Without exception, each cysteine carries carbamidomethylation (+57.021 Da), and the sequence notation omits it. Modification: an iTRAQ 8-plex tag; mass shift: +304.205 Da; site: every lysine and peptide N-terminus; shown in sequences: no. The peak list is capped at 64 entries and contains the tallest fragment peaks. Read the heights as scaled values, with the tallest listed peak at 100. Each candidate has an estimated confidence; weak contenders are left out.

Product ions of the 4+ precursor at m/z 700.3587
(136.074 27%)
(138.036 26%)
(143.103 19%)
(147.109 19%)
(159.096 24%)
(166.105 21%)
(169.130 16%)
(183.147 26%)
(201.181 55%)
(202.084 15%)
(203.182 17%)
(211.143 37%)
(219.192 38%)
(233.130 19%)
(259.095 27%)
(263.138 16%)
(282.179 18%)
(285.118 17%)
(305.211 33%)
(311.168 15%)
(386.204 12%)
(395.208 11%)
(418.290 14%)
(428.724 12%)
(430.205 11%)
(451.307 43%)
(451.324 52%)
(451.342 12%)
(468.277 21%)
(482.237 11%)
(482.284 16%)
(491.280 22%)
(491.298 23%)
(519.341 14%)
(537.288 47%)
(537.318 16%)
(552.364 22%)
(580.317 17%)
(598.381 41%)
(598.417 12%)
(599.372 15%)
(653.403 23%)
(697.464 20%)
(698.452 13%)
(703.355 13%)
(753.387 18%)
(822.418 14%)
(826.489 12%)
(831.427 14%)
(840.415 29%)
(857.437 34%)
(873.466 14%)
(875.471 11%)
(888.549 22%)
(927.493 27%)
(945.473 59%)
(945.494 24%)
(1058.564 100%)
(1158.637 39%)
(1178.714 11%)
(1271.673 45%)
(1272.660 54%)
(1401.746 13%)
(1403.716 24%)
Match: WFN(deam)SITEEYGSAINEVTTK [likely, 70%]; else anything else [long shot, 30%]
Neutral mass: 2797.406 Da
Peak annotations: 451.324 is y1, 305.211 is intact tag, 840.415 is b4, 136.074 is imm Y, 491.298 is b1, 653.403 is y3, 552.364 is y2, 753.387 is b3, 822.418 is b4-18

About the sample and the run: Sample species: Arachis hypogaea. The protease here was trypsin. Acquisition was done on TripleTOF 5600.